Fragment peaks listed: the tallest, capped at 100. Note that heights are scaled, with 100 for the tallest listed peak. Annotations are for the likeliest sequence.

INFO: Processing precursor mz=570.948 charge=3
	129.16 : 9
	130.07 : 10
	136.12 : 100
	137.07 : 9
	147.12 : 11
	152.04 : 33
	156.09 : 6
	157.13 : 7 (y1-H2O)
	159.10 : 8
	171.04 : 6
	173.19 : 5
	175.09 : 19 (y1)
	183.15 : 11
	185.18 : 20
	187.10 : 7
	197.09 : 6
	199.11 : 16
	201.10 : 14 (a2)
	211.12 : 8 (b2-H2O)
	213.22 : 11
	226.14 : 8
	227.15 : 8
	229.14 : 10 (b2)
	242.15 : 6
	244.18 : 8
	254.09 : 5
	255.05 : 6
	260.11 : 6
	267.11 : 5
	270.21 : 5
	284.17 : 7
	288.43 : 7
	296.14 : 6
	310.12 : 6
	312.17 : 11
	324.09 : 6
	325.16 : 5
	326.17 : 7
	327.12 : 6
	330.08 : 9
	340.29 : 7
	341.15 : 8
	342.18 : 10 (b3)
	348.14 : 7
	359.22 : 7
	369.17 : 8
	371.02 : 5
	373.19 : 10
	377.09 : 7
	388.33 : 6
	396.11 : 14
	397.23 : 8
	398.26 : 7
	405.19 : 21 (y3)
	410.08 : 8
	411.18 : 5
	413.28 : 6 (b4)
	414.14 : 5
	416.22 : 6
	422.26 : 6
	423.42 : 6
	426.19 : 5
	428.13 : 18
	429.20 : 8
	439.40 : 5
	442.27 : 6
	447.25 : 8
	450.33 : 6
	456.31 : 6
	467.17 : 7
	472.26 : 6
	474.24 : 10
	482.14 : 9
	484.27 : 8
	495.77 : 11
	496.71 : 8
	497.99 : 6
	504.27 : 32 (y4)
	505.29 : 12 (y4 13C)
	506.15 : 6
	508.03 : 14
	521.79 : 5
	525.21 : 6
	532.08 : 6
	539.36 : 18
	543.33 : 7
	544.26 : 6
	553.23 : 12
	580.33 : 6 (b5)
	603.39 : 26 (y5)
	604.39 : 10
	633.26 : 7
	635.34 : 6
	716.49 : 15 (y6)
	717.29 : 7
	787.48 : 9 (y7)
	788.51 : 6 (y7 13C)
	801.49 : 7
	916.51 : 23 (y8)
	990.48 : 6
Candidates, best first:
  EVLAS[+79.9663]SQEALVVTER (0.50)
  EVLASS[+79.9663]QEALVVTER (0.45)

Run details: In terms of species, the sample is from Mus musculus. Acquisition was done on Orbitrap Fusion Lumos. Expect fragment mass errors of up to 0.5 m/z.